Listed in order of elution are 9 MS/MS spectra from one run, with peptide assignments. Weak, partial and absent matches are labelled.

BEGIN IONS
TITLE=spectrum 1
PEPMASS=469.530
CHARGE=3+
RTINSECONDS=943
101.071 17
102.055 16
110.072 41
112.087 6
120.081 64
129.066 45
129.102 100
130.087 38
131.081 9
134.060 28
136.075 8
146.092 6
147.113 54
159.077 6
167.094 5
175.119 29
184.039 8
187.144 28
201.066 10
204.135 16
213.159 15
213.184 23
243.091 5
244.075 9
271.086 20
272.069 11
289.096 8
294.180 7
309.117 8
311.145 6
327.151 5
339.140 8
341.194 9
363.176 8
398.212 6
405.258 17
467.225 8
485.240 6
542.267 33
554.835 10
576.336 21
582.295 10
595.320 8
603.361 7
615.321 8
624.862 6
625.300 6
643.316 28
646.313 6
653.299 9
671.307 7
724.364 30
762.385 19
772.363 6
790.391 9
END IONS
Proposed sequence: unknown

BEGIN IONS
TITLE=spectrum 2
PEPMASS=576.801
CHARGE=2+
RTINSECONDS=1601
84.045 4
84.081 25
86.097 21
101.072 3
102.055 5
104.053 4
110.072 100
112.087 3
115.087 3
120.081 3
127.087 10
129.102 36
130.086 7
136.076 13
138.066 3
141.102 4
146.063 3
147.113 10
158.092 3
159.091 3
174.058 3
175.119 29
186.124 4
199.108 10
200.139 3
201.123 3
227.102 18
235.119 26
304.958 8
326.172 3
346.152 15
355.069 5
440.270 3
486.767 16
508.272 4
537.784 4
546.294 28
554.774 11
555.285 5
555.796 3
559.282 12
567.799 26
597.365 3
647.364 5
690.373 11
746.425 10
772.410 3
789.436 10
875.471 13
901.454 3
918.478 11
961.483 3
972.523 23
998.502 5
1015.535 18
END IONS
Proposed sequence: HPEM(ox)PRKNK
Assignment confidence: leaning
Fragment ions: 84.045: Imm-E-H2O, 84.081: Imm-K-NH3, 102.055: Imm-E, 104.053: Imm-M, 110.072: Imm-H, 112.087: Imm-R-NH3, 129.102: y1-H2O, 130.086: y1-NH3, 147.113: y1, 235.119: b2, 346.152: b3-H2O, 508.272: y8++, 567.799: prec-H2O++, 772.410: y6-NH3, 789.436: y6, 901.454: y7-NH3, 918.478: y7, 998.502: y8-NH3, 1015.535: y8

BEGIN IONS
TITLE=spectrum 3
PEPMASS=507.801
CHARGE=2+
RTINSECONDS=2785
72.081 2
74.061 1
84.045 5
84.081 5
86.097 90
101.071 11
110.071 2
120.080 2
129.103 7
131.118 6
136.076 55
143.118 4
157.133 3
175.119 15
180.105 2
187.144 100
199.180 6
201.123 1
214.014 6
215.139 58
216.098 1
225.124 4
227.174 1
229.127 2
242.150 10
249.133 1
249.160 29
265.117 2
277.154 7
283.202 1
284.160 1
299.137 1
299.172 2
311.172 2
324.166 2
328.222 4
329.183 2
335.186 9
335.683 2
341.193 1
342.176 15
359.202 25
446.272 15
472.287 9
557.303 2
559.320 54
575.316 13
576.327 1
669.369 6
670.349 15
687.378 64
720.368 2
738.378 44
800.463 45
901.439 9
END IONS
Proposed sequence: ITINDGLIR
Assignment confidence: tentative
Fragment ions: 74.061: Imm-T, 86.097: Imm-L/I, 175.119: y1, 187.144: a2, 199.180: int(LI-CO), 215.139: b2, 227.174: int(LI), 311.172: int(TIN-H2O), 328.222: b3, 329.183: int(TIN), 335.186: y6-H2O++, 335.683: y6-NH3++, 669.369: y6-H2O, 670.349: y6-NH3, 687.378: y6, 800.463: y7
Probable second peptide in the scan: LYYESLAR (2+), giving 277.154: b2, 446.272: y4, 575.316: y5, 738.378: y6, 901.439: y7

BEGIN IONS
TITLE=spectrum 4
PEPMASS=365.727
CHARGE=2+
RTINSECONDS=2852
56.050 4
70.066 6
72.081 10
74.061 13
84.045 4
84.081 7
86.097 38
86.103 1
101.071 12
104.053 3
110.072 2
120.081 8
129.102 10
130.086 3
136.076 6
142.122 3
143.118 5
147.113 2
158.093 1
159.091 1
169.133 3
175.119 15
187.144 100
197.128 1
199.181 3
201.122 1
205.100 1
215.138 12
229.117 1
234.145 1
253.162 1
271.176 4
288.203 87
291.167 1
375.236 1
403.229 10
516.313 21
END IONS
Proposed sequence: no confident match

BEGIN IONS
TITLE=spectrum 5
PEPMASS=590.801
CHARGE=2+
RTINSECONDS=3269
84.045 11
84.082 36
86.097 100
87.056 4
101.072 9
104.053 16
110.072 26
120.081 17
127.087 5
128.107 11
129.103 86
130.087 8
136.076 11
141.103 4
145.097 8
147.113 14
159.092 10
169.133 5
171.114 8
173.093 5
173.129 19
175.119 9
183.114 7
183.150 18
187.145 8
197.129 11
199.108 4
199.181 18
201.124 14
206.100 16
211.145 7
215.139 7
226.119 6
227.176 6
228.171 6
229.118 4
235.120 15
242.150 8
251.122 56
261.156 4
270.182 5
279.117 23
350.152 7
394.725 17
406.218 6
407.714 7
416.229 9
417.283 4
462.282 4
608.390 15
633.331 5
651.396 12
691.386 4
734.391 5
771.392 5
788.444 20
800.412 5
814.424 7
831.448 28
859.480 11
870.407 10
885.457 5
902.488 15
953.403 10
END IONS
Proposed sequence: no peptide assigned

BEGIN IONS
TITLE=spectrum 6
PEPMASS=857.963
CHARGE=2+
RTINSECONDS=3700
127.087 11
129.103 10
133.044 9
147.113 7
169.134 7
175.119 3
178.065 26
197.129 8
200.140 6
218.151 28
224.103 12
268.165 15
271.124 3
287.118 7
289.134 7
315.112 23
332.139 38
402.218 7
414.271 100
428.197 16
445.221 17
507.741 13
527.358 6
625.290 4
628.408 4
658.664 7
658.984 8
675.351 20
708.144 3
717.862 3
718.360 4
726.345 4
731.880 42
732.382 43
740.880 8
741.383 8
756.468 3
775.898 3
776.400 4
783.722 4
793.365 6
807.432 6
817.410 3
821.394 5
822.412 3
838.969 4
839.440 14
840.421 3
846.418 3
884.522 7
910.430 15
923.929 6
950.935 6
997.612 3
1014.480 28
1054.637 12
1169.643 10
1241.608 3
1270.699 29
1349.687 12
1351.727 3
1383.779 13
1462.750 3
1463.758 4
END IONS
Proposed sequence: none found

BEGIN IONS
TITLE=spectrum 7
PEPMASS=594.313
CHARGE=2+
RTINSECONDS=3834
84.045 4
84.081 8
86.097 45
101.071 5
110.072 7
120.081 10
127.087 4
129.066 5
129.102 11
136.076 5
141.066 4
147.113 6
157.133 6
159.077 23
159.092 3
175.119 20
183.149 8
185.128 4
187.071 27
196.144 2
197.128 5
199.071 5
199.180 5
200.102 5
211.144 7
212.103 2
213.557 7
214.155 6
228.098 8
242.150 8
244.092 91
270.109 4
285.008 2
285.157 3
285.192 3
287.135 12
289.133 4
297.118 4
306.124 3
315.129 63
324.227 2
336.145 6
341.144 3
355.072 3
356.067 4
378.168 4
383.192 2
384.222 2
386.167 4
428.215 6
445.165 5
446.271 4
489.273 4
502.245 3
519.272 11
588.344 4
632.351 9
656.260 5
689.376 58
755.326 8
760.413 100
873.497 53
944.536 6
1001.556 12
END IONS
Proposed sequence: no peptide assigned

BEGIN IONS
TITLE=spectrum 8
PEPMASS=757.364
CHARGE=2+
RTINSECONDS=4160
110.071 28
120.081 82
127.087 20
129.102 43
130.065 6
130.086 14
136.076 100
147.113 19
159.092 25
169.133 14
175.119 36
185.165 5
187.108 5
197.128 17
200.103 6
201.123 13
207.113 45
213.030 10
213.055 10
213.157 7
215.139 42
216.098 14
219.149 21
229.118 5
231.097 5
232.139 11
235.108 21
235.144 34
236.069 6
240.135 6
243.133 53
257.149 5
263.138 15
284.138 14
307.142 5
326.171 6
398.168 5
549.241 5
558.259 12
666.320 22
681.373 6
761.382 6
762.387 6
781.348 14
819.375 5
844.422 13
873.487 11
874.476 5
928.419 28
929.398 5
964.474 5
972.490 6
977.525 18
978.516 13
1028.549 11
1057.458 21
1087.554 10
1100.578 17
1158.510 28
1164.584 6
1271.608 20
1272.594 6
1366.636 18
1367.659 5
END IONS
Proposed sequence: IEITEFDTENFR
Assignment confidence: confident
Matched intensity: 30% | Order taken from the database: I1-E2, T8-F11
Fragment ions: 120.081: Imm-F, 175.119: y1, 215.139: a2, 243.133: b2, 666.320: y5, 781.348: y6, 928.419: y7, 1057.458: y8, 1158.510: y9

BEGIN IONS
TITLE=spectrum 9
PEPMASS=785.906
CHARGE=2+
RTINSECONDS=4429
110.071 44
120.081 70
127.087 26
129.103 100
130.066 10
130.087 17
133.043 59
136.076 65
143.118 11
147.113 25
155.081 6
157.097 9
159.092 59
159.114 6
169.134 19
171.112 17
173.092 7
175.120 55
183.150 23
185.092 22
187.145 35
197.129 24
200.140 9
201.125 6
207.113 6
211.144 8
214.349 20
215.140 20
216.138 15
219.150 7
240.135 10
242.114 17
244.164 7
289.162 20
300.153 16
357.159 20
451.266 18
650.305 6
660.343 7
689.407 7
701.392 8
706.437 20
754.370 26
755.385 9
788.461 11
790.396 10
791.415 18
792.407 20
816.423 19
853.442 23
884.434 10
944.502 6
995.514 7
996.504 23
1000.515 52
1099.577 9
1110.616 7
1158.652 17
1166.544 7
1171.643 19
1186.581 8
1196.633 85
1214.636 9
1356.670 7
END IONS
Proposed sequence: TLC(cam)PVFVSTDLYR
Assignment confidence: fairly confident
Matched intensity: 42% | Order taken from the database: T1-L2, S8-D10, L11-Y12
Fragment ions: 120.081: Imm-F, 133.043: Imm-C(cam), 136.076: Imm-Y, 175.120: y1, 187.145: a2, 197.129: b2-H2O, 215.140: b2, 357.159: b3-H2O, 451.266: y3, 650.305: y5-NH3, 754.370: y6, 853.442: y7, 1000.515: y8, 1099.577: y9, 1196.633: y10, 1356.670: y11

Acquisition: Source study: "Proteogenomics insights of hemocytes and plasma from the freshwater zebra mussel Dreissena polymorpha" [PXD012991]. Biological source: Dreissena polymorpha. Proteins were cut into peptides with trypsin. Analysis was carried out on Q Exactive.